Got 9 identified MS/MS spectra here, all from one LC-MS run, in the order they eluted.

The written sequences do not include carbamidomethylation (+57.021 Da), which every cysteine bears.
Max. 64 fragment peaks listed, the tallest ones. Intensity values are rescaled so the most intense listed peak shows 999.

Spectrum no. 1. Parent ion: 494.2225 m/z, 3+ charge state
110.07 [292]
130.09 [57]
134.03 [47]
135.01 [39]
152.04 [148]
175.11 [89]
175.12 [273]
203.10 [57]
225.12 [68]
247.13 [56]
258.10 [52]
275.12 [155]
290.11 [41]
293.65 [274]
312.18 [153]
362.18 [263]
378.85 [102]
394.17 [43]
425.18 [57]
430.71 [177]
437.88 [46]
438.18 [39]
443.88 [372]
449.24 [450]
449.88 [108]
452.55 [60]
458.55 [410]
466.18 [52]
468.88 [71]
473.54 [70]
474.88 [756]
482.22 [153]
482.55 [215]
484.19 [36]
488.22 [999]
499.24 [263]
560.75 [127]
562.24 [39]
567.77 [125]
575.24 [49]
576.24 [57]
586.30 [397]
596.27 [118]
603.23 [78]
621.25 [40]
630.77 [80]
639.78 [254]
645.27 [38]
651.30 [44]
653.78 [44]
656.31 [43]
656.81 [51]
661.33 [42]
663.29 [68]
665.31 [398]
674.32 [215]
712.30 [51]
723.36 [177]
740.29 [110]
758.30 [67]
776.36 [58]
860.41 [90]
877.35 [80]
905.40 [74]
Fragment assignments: y1 +R (175.12), y5 (661.33), y6 +D (776.36), y7 +E (905.40), y9^2 +SQ (560.75), y10^2 +A (596.27), y11^2 +S (639.78), b2 +TT (203.10), b12^2 (653.78), y11-18^2 (630.77), b12-17^2 (645.27), a2 (175.11), prec-18^3 (488.22)
Sequences that fit: {"TTSASQEDNDEKR": "99%"}
From protein: Transcriptional regulatory protein LGE1 (LGE1, Q02796)
Order taken from the database: S5-Q6, N9-K12

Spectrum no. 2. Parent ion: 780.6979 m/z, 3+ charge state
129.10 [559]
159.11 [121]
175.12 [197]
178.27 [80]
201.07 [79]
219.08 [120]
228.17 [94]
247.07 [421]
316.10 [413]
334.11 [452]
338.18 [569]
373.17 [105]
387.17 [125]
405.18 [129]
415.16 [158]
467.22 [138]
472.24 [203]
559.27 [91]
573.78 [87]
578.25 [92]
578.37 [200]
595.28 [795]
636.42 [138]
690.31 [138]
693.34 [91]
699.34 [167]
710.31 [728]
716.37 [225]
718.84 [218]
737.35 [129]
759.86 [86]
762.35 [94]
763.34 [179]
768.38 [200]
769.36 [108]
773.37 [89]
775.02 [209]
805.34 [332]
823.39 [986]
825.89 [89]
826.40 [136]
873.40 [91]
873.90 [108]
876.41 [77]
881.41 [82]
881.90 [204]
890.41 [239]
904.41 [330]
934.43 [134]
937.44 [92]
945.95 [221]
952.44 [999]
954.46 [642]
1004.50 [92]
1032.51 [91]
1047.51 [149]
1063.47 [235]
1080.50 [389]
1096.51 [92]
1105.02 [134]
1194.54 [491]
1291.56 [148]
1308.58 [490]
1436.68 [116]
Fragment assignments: y1 +R (175.12), y2 +Y (338.18), y3 +E (467.22), y4 +Q (595.28), y5 +D (710.31), y6 +L (823.39), y7 +E (952.44), y8 +Q (1080.50), y9 +N (1194.54), y10 +N (1308.58), y11 +K (1436.68), y11^2 (718.84), y12^2 +V (768.38), y13^2 +D (825.89), y14^2 +E (890.41), y15^2 +K (954.46), y17^2 +SV (1047.51), y18^2 +D (1105.02), b2 +MD (247.07), b3 +S (334.11), b6 +VKE (690.31), b7 +D (805.34), b8 +V (904.41), b9 +K (1032.51), b10^2 +N (573.78), b15^2 (873.40), b16^2 +Q (937.44), y4-17 (578.25), y7-18 (934.43), y8-17 (1063.47), y10-17 (1291.56), y12-17^2 (759.86), y14-18^2 (881.41), y14-17^2 (881.90), y15-17^2 (945.95), y18-17^2 (1096.51), b3-18 (316.10), b4-18 (415.16), a2 (219.08), a8 (876.41), prec-17^3 (775.02), internal VK (228.17), internal KED (373.17), internal VKED (472.24), b15^2 13C (873.90)
Sequences that fit: {"MDSVKEDVKNNQELDQEYR": "99%"}
From protein: Structural maintenance of chromosomes protein 4 (SMC4, Q12267)
Order taken from the database: none

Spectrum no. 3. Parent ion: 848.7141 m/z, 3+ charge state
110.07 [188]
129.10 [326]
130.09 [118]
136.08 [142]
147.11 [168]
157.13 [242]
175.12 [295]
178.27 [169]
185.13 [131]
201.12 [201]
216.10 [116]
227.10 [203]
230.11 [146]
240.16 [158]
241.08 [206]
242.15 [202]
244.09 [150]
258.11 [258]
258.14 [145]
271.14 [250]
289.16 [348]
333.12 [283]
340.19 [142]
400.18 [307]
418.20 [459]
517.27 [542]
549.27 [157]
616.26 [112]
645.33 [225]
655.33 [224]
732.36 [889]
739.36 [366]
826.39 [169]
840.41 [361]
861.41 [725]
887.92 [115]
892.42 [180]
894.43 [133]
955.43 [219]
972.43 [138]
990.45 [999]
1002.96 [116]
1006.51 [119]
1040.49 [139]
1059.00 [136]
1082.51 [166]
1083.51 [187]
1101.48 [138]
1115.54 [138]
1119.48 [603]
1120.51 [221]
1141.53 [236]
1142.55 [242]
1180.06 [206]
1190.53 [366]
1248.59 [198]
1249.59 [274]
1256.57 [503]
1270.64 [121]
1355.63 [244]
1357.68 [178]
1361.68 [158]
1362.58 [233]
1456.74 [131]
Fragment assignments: y1 +R (175.12), y2 +N (289.16), y3 +E (418.20), y4 +V (517.27), y5 +Q (645.33), y6 +S (732.36), y7 +E (861.41), y8 +E (990.45), y9 +E (1119.48), y10 +A (1190.53), y12 +GD (1362.58), b3 +AAQ (271.14), b4 +E (400.18), b7 +PEL (739.36), b8 +S (826.39), y8-18 (972.43), y9-18 (1101.48), internal LS (201.12), internal SQ (216.10), internal EP (227.10), internal QE-28 (230.11), internal DQ (244.09), internal QE (258.11), internal PEL (340.19), internal PELSLD (655.33)
Sequences that fit: {"AAQEPELSLDQGDAEEESQVENR": "99%"}
From protein: Structural maintenance of chromosomes protein (SMC4, A7A0Z0)
Order taken from the database: A1-Q3, P5-L7, L9-Q11, G12-D13

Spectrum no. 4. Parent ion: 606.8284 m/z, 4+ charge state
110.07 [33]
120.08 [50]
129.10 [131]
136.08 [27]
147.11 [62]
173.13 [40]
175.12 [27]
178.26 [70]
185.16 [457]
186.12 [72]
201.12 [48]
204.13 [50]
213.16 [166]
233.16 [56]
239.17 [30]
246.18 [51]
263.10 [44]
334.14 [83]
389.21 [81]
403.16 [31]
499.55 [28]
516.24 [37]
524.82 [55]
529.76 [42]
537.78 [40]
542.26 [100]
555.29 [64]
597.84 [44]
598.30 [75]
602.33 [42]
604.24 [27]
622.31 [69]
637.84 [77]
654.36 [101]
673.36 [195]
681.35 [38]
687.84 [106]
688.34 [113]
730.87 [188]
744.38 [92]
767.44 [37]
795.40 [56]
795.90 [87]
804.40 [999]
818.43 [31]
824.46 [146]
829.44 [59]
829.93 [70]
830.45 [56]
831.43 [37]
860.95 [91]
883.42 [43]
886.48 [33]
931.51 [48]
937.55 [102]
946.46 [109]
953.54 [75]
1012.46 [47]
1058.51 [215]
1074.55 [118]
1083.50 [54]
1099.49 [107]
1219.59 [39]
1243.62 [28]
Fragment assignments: y1 +K (147.11), y2 +V (246.18), y10 (1058.51), y10^2 (529.76), y12 +GK (1243.62), y12^2 (622.31), y13^2 +M (687.84), y14^2 +L (744.38), y16^2 +GI (829.44), b5 (555.29), b6 +V (654.36), b7 +I (767.44), b8 +G (824.46), b9 +I (937.55), y1-18 (129.10), prec-18^4 (602.33), y13^2 13C (688.34), y16^2 13C (829.93)
Sequences that fit: {"KPNNTVIGILMGKPQVDNSGDVK": "90%"}
From protein: Oxysterol-binding protein homolog 1 (SWH1, P35845)
Order taken from the database: K1-T5, G12-K13, P14-D21
Apparently also in the isolation window: VIFDASIKDTQNVGQGK (3+), giving y2 (204.13), b2 (213.16), y4 (389.21), y8 (831.43), y9 (946.46), y10 (1074.55)

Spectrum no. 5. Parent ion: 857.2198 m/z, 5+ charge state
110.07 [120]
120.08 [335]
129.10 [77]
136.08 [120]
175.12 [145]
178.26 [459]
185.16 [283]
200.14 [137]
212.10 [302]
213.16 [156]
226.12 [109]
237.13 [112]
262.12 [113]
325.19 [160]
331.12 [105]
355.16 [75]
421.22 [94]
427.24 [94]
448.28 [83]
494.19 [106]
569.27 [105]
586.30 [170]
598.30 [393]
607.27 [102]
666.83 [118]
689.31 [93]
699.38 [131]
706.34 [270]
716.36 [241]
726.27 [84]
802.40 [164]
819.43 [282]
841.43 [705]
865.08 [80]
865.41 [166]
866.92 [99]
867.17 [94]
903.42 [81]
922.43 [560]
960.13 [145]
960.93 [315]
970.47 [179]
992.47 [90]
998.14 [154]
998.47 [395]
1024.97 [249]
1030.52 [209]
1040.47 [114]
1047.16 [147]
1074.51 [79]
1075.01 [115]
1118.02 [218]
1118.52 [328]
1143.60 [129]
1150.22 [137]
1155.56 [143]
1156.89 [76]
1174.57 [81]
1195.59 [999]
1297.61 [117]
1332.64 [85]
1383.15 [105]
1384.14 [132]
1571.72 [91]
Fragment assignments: y1 +R (175.12), y7 (841.43), y7^2 (421.22), y8 +E (970.47), y10 +PQ (1195.59), y10^2 (598.30), y11 +H (1332.64), y11^2 (666.83), y12^2 +V (716.36), y17^2 (960.93), y18^2 +K (1024.97), y19^2 +V (1074.51), y20^2 +S (1118.02), y21^2 +I (1174.57), y24^3 +GST (865.08), y25^3 +D (903.42), y26^2 +G (1383.15), y26^3 (922.43), y27^3 +I (960.13), y28^3 +N (998.14), y29^3 +F (1047.16), b2 +LV (213.16), b6 (706.34), b7 +I (819.43), b9 +PN (1030.52), b10 +L (1143.60), b6-17 (689.31), b7-17 (802.40), a2 (185.16), internal PN (212.10), internal PQ (226.12), internal VH (237.13), internal FN (262.12), internal IPN (325.19), internal SNE (331.12), internal PQE (355.16), internal YSNE (494.19), internal PNLFN (586.30), internal PNLFNI (699.38), imm H (110.07), imm F (120.08), imm Y (136.08), y24^3 13C (865.41), y28^3 13C (998.47), y19^2 13C (1075.01), y20^2 13C (1118.52)
Sequences that fit: {"LVYSNEIPNLFNIGDGSTISVKGDSDDVHPQEPPSFTHR": "99%"}
From protein: SNF1 protein kinase subunit beta-1 (SIP1, P32578)
Order taken from the database: L1-V2, Y3-E6, P8-N9, G16-T18, G23-D27, P30-Q31, P33-H38

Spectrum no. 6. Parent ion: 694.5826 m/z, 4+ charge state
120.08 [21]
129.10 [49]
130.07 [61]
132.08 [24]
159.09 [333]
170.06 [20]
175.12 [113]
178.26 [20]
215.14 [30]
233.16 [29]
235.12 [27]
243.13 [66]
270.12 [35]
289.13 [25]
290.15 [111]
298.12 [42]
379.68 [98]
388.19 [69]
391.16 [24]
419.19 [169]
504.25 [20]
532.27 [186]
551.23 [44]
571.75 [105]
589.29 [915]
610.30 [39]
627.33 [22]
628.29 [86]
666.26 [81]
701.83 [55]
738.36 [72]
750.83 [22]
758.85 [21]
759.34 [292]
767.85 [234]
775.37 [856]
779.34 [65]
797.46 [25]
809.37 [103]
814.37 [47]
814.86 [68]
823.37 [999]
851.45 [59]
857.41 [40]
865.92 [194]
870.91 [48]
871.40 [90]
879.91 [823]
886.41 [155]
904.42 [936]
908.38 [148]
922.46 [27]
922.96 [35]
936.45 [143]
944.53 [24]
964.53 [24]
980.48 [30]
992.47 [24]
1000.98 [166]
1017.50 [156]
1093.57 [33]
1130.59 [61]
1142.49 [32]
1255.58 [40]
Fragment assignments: y1 +R (175.12), y2 +D (290.15), y3 +E (419.19), y4 +L (532.27), y5 +G (589.29), y6 +W (775.37), y6^2 (388.19), y7 +E (904.42), y8 +I (1017.50), y9 +L (1130.59), b2 +KC (289.13), b4 +FD (551.23), b5 +D (666.26), b6 +I (779.34), b7 +E (908.38), b9 +PH (1142.49), b9^2 (571.75), b10 +I (1255.58), b10^2 (628.29), b11^2 +F (701.83), b12^2 +D (759.34), b13^2 +Q (823.37), b14^2 +L (879.91), b15^2 +I (936.45), b16^2 +E (1000.98), y6-17^2 (379.68), y7-18 (886.41), b12-17^2 (750.83), b13-18^2 (814.37), b13-17^2 (814.86), b14-18^2 (870.91), b14-17^2 (871.40), b16-17^2 (992.47), internal IE-28 (215.14), internal PH (235.12), internal IE (243.13), internal FDQ (391.16), internal IFDQ (504.25), internal PHIFD (610.30), internal PHIFDQ (738.36), imm F (120.08), imm W (159.09)
Sequences that fit: {"KCFDDIEPHIFDQLIEWGLEDR": "99%"}
From protein: Condensin complex subunit 3 (YCG1, Q06680)
Order taken from the database: K1-C2, F3-D4, P8-H9

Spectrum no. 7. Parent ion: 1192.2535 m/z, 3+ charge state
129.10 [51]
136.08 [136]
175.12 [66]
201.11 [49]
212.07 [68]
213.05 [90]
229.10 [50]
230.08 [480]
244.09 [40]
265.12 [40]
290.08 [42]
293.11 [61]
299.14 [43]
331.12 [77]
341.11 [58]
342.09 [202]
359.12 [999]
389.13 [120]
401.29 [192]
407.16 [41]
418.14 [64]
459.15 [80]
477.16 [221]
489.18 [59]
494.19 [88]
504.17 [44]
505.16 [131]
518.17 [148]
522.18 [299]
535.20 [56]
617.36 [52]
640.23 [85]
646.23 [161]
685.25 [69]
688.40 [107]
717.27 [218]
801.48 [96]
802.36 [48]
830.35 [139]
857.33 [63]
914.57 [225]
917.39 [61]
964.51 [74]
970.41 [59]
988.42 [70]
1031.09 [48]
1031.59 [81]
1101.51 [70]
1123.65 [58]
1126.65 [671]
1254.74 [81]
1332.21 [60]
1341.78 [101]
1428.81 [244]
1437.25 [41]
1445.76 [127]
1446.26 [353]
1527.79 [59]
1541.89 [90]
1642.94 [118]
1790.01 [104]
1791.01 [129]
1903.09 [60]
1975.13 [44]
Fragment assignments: y1 +R (175.12), y3 +LI (401.29), y5 +TD (617.36), y6 +A (688.40), y7 +L (801.48), y8 +I (914.57), y10 +PD (1126.65), y11 +K (1254.74), y12 +S (1341.78), y13 +S (1428.81), y14 +I (1541.89), y15 +T (1642.94), y16 +F (1790.01), y17 +L (1903.09), y19^2 +SA (1031.09), y26^2 (1445.76), b2 +DN (230.08), b3 +E (359.12), b4 +Y (522.18), b5 +Y (685.25), y26-17^2 (1437.25), b2-18 (212.07), b2-17 (213.05), b3-18 (341.11), b3-17 (342.09), b4-18 (504.17), b4-17 (505.16), a3 (331.12), a4 (494.19), internal PM-28 (201.11), internal PM (229.10), internal NE (244.09), internal EY-28 (265.12), internal CE (290.08), internal EY (293.11), internal PMC (389.13), internal NEY (407.16), internal CEQ (418.14), internal CEQA (489.18), internal PMCE (518.17), internal PMCEQ (646.23), internal PMCEQA (717.27), imm Y (136.08), y19^2 13C (1031.59), y26^2 13C (1446.26), y16 13C (1791.01)
Sequences that fit: {"DNEYYPMCEQALSALFTISSKPDILATDLIR": "99%"}
From protein: Condensin complex subunit 1 (YCS4, Q06156)
Order taken from the database: D1-N2, P6-L12, S13-A14, P22-D23, T27-D28

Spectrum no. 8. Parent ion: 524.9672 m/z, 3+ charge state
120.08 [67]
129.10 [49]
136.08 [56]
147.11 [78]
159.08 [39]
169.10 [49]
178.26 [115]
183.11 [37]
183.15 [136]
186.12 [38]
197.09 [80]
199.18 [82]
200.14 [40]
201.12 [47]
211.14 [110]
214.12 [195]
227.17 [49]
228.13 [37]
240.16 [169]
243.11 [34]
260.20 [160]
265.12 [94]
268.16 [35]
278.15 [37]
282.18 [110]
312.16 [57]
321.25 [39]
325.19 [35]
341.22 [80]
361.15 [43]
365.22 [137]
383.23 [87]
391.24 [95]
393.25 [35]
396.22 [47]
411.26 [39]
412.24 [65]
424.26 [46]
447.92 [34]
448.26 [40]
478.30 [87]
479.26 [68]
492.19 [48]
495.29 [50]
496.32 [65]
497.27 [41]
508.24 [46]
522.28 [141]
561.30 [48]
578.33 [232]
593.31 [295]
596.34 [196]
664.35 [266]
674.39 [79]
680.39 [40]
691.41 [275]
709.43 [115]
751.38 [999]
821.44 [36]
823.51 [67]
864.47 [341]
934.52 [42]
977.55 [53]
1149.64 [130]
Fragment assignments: y1 +K (147.11), y2 +L (260.20), y3 +M (391.24), y4 +M (522.28), y5 +A (593.31), y6 +A (664.35), y7 +S (751.38), y8 +L (864.47), y9 +I (977.55), y11 +AT (1149.64), y13^2 +PI (680.39), b2 +VN (214.12), b4 +PI (424.26), b5 +A (495.29), b6 +T (596.34), b7 +I (709.43), y1-18 (129.10), b2-17 (197.09), b6-18 (578.33), b7-18 (691.41), a2 (186.12), internal SA (159.08), internal LS-18 (183.11), internal PI-28 (183.15), internal IL-28 (199.18), internal LS (201.12), internal PI (211.14), internal IL (227.17), internal PIA (282.18), internal NPI (325.19), internal SAAM (361.15), internal PIAT (383.23), internal NPIA (396.22), internal PIATI (496.32)
Sequences that fit: {"VNPIATILSAAMMLK": "99%"}
From protein: 3-isopropylmalate dehydrogenase (LEU2, P04173)
Order taken from the database: V1-N2, P3-I4

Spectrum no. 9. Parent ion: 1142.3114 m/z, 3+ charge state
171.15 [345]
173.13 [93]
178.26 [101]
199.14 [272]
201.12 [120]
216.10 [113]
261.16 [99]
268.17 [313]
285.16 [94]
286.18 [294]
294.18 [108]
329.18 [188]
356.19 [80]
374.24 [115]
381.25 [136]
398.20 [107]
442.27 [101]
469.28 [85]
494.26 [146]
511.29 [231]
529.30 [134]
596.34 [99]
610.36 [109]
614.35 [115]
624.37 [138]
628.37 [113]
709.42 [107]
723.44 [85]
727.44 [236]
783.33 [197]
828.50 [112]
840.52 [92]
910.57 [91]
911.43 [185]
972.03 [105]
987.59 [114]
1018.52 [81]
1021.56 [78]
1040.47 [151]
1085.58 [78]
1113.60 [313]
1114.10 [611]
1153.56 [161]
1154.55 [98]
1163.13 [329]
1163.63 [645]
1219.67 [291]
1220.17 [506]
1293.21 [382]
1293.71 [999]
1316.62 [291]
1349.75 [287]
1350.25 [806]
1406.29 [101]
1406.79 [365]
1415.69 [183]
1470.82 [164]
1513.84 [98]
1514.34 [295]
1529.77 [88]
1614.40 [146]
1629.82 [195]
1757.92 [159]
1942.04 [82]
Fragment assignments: y2 +FK (294.18), y4 +AE (494.26), y6 +CE (783.33), y7 +K (911.43), y8 +E (1040.47), y9 +L (1153.56), y10 +Y (1316.62), y11 +V (1415.69), y13 +TL (1629.82), y14 +K (1757.92), y16 +AI (1942.04), y19^2 +GQV (1113.60), y20^2 +V (1163.13), y21^2 +I (1219.67), y22^2 +F (1293.21), y23^2 +L (1349.75), y24^2 +L (1406.29), y26^2 +SQ (1513.84), b2 +VV (199.14), b3 +S (286.18), b6 +LSQ (614.35), b7 +L (727.44), b8 +L (840.52), b9 +F (987.59), b3-18 (268.17), b4-18 (381.25), b6-18 (596.34), b7-18 (709.42), a2 (171.15), internal SL-28 (173.13), internal SL (201.12), internal SQ (216.10), internal LF (261.16), internal VGQ (285.16), internal LSQ (329.18), internal GQVA (356.19), internal LLF (374.24), internal LSQL (442.27), y19^2 13C (1114.10), y20^2 13C (1163.63), y21^2 13C (1220.17), y22^2 13C (1293.71), y23^2 13C (1350.25), y26^2 13C (1514.34)
Sequences that fit: {"VVSLSQLLFIVGQVAIKTLVYLEKCEAEFK": "99%"}
From protein: Condensin complex subunit 1 (YCS4, Q06156)
Order taken from the database: S5-Q6, G12-V14, A15-I16, T18-L19, C25-E26, A27-E28, F29-K30

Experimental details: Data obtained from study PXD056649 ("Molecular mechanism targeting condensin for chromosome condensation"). Sample organism: Saccharomyces cerevisiae. Digestion: trypsin. Spectrometer: Orbitrap Fusion Lumos.